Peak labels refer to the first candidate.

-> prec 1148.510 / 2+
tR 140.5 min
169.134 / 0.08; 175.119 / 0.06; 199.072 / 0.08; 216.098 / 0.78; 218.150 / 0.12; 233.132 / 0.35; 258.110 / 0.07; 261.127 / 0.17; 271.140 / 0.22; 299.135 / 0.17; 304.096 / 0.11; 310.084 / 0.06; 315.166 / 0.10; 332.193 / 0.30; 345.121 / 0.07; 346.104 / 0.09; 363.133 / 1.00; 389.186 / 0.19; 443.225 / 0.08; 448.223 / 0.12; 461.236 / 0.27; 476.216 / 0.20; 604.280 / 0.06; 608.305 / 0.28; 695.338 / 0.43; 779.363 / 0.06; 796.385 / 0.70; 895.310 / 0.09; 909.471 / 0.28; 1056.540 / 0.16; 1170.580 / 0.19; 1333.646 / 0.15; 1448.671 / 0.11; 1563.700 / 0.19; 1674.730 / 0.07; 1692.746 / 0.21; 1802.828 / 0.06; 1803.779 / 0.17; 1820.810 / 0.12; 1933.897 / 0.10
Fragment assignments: y2 +AK = 218.150 | y3 +N = 332.193 | y4 +E = 461.236 | y5 +F = 608.305 | y6 +S = 695.338 | y7 +T = 796.385 | y8 +I = 909.471 | y9 +F = 1056.540 | y10 +N = 1170.580 | y11 +Y = 1333.646 | y12 +D = 1448.671 | y13 +D = 1563.700 | y14 +E = 1692.746 | y15 +Q = 1820.810 | y16 +I = 1933.897 | b2 +SQ = 216.098 | b3 +M[Oxidation] = 363.133 | b4 +I = 476.216 | b5 +Q = 604.280 | y3-NH3 = 315.166 | y4-H2O = 443.225 | y7-NH3 = 779.363 | y14-H2O = 1674.730 | y15-NH3 = 1803.779 | b2-NH3 = 199.072 | b3-CH4SO = 299.135 | b3-H2O = 345.121 | b3-NH3 = 346.104 | a4 = 448.223 | internal M[Oxidation]I-CO = 233.132 | internal QE = 258.110 | internal M[Oxidation]I = 261.127 | internal QM[Oxidation]I = 389.186
Peptide call: SQM[Oxidation]IQEDDYNFITSFENAK [very strong, 99%]
Chemical formula: C99H146N24O37S; Calculated monoisotopic mass: 2295.0001 Da; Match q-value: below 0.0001; Protein: Probable V-type proton ATPase subunit H 2 (vha-15, Q22494); Protein's organism: Caenorhabditis elegans; Precursor neutral mass: 2295.005 Da

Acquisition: Species listed for the study: Caenorhabditis elegans and Homo sapiens. Cleaved with trypsin. Fragment spectra were generated by HCD and measured on Q Exactive HF.